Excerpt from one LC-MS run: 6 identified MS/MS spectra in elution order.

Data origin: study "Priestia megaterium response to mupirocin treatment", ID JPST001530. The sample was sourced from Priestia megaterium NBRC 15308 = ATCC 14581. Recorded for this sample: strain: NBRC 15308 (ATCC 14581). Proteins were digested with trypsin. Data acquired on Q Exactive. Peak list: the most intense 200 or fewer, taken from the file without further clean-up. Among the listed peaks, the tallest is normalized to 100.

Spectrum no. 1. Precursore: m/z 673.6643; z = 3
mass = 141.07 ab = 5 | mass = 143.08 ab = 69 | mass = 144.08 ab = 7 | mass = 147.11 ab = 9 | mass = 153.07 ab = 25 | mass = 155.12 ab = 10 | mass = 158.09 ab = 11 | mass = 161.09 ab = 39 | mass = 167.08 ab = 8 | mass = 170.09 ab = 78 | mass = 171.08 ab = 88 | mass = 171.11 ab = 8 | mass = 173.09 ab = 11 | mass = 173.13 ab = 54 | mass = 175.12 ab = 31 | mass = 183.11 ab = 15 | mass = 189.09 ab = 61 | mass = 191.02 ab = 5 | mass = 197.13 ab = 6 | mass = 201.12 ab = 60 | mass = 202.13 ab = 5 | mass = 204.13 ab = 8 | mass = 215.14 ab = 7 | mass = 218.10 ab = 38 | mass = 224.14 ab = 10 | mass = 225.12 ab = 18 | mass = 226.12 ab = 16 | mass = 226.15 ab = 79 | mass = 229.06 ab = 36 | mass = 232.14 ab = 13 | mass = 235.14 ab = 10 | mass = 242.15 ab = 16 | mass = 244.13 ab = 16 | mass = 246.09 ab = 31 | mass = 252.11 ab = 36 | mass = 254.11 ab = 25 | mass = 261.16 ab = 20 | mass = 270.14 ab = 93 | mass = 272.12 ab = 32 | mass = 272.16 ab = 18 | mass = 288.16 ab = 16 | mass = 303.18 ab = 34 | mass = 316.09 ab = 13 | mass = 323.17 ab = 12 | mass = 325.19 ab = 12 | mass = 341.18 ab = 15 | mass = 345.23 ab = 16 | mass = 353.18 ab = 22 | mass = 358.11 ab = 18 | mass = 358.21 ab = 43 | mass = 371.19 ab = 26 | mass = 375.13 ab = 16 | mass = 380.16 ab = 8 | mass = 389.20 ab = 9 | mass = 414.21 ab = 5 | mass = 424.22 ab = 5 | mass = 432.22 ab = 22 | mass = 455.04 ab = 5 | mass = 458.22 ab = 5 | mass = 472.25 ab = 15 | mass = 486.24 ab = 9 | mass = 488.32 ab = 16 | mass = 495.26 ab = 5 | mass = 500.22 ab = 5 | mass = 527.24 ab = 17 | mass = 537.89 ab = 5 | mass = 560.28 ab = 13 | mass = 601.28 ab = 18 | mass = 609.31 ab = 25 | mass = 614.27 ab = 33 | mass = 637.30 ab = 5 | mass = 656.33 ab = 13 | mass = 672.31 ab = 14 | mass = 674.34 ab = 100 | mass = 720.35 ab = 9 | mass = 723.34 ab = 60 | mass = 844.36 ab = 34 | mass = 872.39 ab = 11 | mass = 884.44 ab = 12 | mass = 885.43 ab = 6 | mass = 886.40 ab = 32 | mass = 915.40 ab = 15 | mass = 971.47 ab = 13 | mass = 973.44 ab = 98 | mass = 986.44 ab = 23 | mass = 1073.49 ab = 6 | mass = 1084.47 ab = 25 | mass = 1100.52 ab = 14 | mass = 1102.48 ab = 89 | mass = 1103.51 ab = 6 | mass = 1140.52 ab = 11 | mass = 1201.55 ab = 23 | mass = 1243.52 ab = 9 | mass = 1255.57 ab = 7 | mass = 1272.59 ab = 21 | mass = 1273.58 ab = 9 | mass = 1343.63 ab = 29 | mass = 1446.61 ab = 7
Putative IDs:
1) STVTSTVAATESFQHNPKN: very high, 99%
PTMs: none; Elemental formula: C85H135N25O32; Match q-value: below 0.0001; Protein's organism: Priestia megaterium; Neutral mass: 2017.971 Da
Peak labels: 161.09: a2, 171.08: b2-18, 189.09: b2, 242.15: internal-VAA, 244.13: y2-17, 261.16: y2, 270.14: b3-18, 272.16: internal-TVA, 288.16: b3, 341.18: y3-17, 358.21: y3, 371.19: b4-18, 389.20: b4, 458.22: b5-18, 472.25: y4, 486.24: y8^2, 500.22: internal-SFQH, 527.24: internal-FQHN, 601.28: y10^2, 609.31: y5, 720.35: y6-17, 884.44: y7, 971.47: y8, 1100.52: y9, 1201.55: y10, 1255.57: y11-17, 1272.59: y11, 1343.63: y12

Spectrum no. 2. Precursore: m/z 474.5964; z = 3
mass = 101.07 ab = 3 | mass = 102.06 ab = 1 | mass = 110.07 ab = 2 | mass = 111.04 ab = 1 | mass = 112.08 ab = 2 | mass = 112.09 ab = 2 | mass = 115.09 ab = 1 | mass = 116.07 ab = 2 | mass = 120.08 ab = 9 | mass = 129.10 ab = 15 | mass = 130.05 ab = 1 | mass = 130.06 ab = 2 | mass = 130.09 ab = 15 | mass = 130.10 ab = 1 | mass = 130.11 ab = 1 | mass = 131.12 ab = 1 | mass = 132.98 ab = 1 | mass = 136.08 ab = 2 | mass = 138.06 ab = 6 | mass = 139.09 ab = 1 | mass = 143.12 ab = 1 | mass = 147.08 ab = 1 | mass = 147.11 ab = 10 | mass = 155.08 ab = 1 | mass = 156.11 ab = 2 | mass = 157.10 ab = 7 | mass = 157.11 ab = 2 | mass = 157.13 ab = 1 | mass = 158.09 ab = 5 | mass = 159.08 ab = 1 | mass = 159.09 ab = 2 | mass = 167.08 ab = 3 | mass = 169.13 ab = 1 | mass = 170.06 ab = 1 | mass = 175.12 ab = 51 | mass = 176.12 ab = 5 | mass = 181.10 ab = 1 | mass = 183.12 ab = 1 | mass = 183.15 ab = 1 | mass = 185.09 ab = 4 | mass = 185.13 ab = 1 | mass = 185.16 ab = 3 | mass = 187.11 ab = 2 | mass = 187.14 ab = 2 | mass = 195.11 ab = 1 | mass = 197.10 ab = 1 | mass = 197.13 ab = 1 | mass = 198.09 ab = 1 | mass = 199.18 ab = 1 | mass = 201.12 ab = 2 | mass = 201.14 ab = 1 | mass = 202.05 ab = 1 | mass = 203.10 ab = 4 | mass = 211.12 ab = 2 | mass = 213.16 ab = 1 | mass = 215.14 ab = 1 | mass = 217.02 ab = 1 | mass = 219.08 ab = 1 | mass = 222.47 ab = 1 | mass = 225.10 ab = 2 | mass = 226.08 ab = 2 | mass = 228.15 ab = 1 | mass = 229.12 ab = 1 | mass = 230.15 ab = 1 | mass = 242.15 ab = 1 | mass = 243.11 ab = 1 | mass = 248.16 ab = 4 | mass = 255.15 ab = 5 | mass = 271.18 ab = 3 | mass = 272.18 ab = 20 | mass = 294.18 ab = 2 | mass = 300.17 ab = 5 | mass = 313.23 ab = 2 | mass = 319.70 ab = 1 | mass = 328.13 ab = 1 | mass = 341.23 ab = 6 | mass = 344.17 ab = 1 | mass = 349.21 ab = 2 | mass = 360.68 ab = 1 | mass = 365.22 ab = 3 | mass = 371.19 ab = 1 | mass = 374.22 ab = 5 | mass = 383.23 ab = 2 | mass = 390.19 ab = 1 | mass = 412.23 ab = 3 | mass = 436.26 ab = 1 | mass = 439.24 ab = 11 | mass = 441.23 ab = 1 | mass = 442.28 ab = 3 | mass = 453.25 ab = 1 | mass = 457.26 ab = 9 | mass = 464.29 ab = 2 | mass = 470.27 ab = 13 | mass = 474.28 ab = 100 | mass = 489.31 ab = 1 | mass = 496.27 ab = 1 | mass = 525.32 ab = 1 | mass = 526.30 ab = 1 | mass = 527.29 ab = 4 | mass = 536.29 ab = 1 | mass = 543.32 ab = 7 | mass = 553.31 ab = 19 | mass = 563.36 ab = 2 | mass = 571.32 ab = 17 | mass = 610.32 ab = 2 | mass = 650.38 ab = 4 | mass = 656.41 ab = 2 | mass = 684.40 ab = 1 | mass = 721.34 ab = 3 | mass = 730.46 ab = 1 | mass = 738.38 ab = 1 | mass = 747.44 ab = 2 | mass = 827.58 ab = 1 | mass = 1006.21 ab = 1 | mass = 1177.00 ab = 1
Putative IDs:
1) RALETIQNFTTK: very high, 99%
PTMs: none; Elemental formula: C62H104N18O20; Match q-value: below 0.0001; Protein's organism: Priestia megaterium; Neutral mass: 1420.767 Da
Peak labels: 101.07: immonium Q, 102.06: immonium E, 112.09: immonium R-17, 116.07: y2-17^2, 120.08: immonium F, 129.10: y1-18, 130.09: y1-17, 147.11: y1, 211.12: b2-17, 228.15: b2, 230.15: y2-18, 248.16: y2, 313.23: a3, 341.23: b3, 349.21: y3, 360.68: y6-18^2, 442.28: a4, 453.25: b4-17, 470.27: b4, 496.27: y4, 543.32: a5, 553.31: b5-18, 571.32: b5, 610.32: y5, 656.41: a6, 684.40: b6, 721.34: y6-17, 738.38: y6
Apparently also in the isolation window: TTPSVVAFK (2+, m/z 475.27): 203.10: b2, 294.18: y2, 365.22: y3, 464.29: y4, 563.36: y5, 650.38: y6, 747.44: y7

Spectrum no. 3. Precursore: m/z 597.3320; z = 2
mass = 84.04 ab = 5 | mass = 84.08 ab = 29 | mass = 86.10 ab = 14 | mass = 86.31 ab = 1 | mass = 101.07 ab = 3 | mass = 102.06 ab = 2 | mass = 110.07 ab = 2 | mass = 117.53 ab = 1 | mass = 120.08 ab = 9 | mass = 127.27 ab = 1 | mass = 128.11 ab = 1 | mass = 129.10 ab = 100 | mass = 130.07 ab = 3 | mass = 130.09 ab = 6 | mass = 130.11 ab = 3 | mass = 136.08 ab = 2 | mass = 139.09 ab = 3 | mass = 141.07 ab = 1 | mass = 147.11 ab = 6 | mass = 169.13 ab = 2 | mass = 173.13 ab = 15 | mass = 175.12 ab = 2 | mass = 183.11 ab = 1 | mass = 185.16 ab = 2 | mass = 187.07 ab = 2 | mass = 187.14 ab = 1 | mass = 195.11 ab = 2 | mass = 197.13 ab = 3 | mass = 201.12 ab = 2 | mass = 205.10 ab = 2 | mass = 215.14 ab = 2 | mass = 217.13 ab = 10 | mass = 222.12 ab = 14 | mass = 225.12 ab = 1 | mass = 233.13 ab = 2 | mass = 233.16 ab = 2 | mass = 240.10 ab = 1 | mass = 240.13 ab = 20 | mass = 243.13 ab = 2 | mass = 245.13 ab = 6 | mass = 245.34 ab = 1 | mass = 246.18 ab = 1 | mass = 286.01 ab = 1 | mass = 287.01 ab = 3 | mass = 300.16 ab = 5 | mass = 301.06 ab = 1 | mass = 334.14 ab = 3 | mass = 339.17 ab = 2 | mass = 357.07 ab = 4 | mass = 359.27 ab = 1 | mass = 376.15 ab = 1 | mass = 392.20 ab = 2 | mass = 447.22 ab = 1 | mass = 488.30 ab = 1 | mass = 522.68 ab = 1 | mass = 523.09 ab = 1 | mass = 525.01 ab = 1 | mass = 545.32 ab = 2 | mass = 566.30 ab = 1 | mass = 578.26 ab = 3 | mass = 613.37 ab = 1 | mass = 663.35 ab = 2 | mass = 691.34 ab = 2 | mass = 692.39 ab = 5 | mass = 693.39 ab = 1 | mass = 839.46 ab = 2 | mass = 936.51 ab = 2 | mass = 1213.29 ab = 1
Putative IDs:
1) EKPFFGELVK: very high, 99%
PTMs: none; Elemental formula: C58H88N12O15; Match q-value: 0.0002; Protein's organism: Priestia megaterium; Neutral mass: 1192.649 Da
Peak labels: 84.04: immonium E-18, 84.08: immonium K-17, 86.10: immonium L/I, 102.06: a1, 120.08: immonium F, 129.10: y1-18, 130.09: y1-17, 130.11: y1-18+i, 147.11: y1, 240.13: b2-18, 246.18: y2, 300.16: internal-GEL, 334.14: internal-FGE, 359.27: y3, 392.20: internal-PFF, 447.22: internal-FGEL, 488.30: y4, 545.32: y5, 578.26: internal-PFFGE, 691.34: internal-PFFGEL, 692.39: y6, 839.46: y7, 936.51: y8

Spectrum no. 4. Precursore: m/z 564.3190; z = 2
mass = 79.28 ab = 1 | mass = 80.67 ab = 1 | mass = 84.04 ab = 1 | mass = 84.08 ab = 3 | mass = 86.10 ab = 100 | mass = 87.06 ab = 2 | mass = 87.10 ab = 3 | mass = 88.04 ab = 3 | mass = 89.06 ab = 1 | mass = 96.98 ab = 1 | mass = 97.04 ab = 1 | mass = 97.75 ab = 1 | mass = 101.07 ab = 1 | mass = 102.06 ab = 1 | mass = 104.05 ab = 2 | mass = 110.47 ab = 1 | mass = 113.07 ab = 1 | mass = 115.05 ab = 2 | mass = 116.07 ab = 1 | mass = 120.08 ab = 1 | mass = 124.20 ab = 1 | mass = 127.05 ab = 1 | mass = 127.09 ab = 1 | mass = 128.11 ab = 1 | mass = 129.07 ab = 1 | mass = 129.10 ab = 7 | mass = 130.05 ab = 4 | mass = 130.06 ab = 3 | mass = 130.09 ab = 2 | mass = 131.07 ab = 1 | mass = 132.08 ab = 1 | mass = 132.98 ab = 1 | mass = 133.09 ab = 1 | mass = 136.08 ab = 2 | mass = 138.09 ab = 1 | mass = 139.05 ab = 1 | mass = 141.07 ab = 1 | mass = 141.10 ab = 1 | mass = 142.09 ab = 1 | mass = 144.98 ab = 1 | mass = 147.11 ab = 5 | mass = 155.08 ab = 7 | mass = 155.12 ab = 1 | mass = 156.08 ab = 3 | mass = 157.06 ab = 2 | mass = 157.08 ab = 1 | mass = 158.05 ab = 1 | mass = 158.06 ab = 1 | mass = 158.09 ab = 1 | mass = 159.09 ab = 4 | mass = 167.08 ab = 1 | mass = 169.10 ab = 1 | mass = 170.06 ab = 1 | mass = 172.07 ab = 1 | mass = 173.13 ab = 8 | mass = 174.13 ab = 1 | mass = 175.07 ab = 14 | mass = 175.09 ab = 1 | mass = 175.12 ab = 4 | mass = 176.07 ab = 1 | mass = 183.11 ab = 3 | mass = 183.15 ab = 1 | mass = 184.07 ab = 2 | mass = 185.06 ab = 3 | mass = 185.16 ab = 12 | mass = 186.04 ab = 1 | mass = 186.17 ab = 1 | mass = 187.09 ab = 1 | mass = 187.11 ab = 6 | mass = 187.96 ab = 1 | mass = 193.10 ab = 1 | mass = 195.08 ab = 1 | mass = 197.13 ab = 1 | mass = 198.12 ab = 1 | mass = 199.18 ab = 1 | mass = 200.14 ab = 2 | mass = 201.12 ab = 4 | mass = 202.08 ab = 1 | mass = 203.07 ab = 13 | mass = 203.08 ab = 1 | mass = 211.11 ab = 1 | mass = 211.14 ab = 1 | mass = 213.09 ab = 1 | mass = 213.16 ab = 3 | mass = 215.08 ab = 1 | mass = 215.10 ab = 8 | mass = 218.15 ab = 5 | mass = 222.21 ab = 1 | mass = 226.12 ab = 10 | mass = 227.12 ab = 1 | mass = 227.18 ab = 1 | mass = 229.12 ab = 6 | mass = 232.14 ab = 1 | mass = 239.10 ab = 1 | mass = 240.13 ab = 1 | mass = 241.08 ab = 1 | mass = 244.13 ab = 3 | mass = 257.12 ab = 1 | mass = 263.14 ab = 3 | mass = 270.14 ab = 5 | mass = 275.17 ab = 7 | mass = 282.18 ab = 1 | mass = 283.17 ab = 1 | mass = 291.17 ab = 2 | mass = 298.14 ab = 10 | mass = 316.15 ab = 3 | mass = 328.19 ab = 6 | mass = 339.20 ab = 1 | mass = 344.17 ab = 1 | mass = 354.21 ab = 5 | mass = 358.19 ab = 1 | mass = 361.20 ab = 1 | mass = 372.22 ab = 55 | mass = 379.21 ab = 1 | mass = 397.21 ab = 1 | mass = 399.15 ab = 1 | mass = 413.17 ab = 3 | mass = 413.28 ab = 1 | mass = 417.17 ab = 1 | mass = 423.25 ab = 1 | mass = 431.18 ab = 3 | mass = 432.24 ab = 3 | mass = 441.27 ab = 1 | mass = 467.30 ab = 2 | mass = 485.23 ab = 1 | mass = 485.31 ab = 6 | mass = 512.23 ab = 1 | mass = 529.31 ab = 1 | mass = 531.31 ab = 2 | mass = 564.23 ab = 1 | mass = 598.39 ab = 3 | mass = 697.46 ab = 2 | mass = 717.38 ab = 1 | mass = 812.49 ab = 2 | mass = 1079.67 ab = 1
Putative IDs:
1) DSIDVLIPGAK: very high, 99%
PTMs: none; Elemental formula: C50H86N12O17; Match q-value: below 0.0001; Protein's organism: Priestia megaterium; Neutral mass: 1126.623 Da
Peak labels: 84.08: immonium K-17, 86.10: immonium L/I, 87.10: immonium L/I+i, 88.04: a1, 101.07: internal-GA-28, 127.09: internal-PG-28, 129.07: internal-GA, 129.10: y1-18, 130.09: y1-17, 147.11: y1, 155.08: internal-PG, 175.07: a2, 176.07: a2+i, 183.15: internal-IP-28, 185.06: b2-18, 185.16: internal-VL-28, 186.17: internal-VL-28+i, 187.11: internal-DV-28, 199.18: internal-LI-28, 200.14: y2-18, 201.12: y2-17, 203.07: b2, 211.14: internal-IP, 213.16: internal-VL, 215.10: internal-DV, 218.15: y2, 226.12: internal-PGA, 227.12: internal-PGA+i, 227.18: internal-LI, 229.12: internal-ID, 275.17: y3, 298.14: b3-18, 316.15: b3, 328.19: internal-IDV, 339.20: internal-IPGA, 354.21: y4-18, 372.22: y4, 413.17: b4-18, 431.18: b4, 441.27: internal-IDVL, 485.31: y5, 512.23: b5-18, 598.39: y6, 697.46: y7, 812.49: y8

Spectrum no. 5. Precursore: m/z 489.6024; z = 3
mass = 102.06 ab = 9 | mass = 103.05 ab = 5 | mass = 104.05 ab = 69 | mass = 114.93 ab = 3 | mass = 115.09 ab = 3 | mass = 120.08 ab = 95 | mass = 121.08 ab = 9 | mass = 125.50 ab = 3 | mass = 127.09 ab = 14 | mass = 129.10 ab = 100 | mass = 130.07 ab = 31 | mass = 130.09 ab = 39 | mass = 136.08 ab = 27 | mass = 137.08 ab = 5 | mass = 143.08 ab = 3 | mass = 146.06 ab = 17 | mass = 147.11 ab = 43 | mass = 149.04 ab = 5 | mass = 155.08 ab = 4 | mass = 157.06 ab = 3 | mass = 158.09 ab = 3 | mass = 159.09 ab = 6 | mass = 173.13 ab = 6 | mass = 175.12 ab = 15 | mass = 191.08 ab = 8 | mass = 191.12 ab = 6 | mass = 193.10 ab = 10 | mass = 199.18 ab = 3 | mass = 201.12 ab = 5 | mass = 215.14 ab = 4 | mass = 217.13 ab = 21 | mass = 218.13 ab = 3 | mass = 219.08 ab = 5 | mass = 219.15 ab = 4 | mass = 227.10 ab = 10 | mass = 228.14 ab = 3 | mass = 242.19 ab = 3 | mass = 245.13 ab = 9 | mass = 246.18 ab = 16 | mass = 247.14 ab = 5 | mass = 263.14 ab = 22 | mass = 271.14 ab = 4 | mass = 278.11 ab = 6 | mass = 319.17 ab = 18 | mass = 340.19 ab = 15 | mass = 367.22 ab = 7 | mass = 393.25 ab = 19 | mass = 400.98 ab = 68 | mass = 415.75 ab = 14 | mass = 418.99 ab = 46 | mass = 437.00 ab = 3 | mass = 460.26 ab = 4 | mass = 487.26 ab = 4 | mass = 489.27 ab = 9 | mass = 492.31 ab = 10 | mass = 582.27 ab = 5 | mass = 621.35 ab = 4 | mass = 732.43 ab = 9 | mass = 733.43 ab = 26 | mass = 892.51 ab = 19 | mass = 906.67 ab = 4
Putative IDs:
1) MSDLKGTLEVFVK: very high, 99%
PTMs: none; Elemental formula: C66H111N15O20S; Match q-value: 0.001; Protein's organism: Priestia megaterium; Neutral mass: 1465.785 Da
Peak labels: 102.06: immonium E, 104.05: immonium M, 120.08: immonium F, 121.08: immonium F+i, 129.10: y1-18, 130.09: y1-17, 147.11: y1, 191.08: a2, 219.08: b2, 246.18: y2, 393.25: y3, 489.27: internal-LEVF, 492.31: y4, 621.35: y5, 892.51: y8

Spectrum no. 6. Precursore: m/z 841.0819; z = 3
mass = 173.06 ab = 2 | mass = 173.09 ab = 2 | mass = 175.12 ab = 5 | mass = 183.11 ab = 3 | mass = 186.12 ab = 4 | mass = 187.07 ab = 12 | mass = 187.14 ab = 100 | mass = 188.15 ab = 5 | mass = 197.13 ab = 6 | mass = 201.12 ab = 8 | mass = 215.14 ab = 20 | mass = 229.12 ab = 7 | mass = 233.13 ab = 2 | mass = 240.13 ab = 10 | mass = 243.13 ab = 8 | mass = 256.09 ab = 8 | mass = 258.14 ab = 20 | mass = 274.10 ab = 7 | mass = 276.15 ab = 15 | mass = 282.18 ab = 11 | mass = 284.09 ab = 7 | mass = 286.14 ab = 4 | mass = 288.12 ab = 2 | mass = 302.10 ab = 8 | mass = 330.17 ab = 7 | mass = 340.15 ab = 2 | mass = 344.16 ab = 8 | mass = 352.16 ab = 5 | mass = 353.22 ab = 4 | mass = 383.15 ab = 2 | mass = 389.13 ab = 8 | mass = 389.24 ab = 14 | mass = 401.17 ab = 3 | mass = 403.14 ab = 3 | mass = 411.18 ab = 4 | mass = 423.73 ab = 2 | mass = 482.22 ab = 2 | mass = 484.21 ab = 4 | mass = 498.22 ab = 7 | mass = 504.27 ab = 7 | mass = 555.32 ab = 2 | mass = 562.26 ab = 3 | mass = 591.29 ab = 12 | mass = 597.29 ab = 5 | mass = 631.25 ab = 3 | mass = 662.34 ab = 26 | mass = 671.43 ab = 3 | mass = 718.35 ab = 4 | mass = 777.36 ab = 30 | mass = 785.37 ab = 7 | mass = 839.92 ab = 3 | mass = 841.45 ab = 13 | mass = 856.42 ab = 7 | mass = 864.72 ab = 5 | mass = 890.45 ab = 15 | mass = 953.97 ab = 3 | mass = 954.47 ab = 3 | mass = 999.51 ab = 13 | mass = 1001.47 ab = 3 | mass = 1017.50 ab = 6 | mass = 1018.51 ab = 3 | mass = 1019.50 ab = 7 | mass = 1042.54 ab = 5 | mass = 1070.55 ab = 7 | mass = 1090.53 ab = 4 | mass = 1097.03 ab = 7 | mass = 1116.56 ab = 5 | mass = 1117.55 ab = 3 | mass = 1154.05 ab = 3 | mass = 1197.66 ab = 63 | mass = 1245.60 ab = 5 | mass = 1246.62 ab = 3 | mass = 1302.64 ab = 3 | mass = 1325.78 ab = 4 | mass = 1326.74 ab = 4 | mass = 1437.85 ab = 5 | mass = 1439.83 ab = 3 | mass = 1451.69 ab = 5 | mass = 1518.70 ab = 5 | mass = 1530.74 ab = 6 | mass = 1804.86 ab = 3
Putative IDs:
1) TLDGEVVERAPYTAELDASDIEK: very high, 99%
PTMs: none; Elemental formula: C108H173N27O42; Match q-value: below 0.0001; Protein's organism: Priestia megaterium; Neutral mass: 2520.224 Da
Peak labels: 173.06: internal-DG, 173.09: internal-TA, 187.07: internal-GE, 187.14: a2, 188.15: a2+i, 197.13: b2-18, 201.12: internal-LD-28, 215.14: b2, 229.12: internal-LD, 243.13: internal-EL, 256.09: internal-DAS-18, 258.14: y2-18, 274.10: internal-DAS, 276.15: y2, 284.09: internal-DGE-18, 286.14: internal-LDG, 302.10: internal-DGE, 330.17: b3, 389.13: internal-DASD, 389.24: y3, 401.17: internal-DGEV, 498.22: b5-18, 504.27: y4, 591.29: y5, 597.29: b6-18, 662.34: y6, 777.36: y7, 890.45: y8, 953.97: y17^2, 954.47: y17^2+i, 999.51: b9, 1001.47: y9-18, 1019.50: y9, 1070.55: b10, 1090.53: y10, 1154.05: y21^2, 1451.69: y13